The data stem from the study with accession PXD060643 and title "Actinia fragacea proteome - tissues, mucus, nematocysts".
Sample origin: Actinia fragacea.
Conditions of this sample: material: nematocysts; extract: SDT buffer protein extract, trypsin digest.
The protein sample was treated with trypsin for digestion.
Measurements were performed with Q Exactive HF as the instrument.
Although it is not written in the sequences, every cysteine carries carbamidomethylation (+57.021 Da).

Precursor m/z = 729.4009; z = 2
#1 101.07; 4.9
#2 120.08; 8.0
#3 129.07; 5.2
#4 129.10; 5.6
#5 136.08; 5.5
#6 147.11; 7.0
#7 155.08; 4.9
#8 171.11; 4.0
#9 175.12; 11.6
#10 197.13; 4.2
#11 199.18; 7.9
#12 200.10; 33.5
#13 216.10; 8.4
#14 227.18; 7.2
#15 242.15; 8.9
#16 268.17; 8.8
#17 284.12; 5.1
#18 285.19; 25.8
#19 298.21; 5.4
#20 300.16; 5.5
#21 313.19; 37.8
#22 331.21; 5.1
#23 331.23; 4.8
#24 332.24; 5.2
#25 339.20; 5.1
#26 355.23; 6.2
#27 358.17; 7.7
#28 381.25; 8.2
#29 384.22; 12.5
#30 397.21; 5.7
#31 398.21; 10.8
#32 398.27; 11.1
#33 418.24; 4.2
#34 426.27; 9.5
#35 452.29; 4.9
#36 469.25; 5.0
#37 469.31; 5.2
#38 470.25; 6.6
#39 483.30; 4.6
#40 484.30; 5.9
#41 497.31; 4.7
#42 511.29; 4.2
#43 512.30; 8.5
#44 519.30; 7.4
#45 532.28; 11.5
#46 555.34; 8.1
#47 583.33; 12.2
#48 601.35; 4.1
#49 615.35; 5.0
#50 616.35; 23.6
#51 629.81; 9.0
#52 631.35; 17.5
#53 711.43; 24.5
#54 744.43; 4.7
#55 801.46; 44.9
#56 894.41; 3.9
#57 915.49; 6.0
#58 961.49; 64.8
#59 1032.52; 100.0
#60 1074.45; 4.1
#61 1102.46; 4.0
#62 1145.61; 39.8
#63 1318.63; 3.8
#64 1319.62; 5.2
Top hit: AGALLACGIVNSGVR (prob. 0.99)
Modifications: only the fixed ones | Elemental formula: C61H108N20O19S | Mass error: +3.6 ppm | Explained intensity: 66% | Bonds covered: 12 of 14 | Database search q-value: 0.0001 | From protein: 26S proteasome non-ATPase regulatory subunit 2 (LOC116287649, A0A6P8HCE6) | Neutral mass: 1456.787 Da | Residues the ladder does not order: A1-G2, G13-V14
Explained peaks: 101.07 [a2], 129.07 [b2], 171.11 [int(GI)], 175.12 [y1], 199.18 [int(LL-CO)], 200.10 [b3], 227.18 [int(LL)], 242.15 [int(GAL)], 285.19 [a4], 298.21 [int(ALL)], 313.19 [b4], 331.21 [y3], 355.23 [int(GALL)], 358.17 [int(VNSG)], 384.22 [int(GIVN)], 398.27 [a5], 418.24 [y4], 426.27 [b5], 469.31 [a6], 497.31 [b6], 532.28 [y5], 631.35 [y6], 744.43 [y7], 801.46 [y8], 961.49 [y9], 1032.52 [y10], 1145.61 [y11]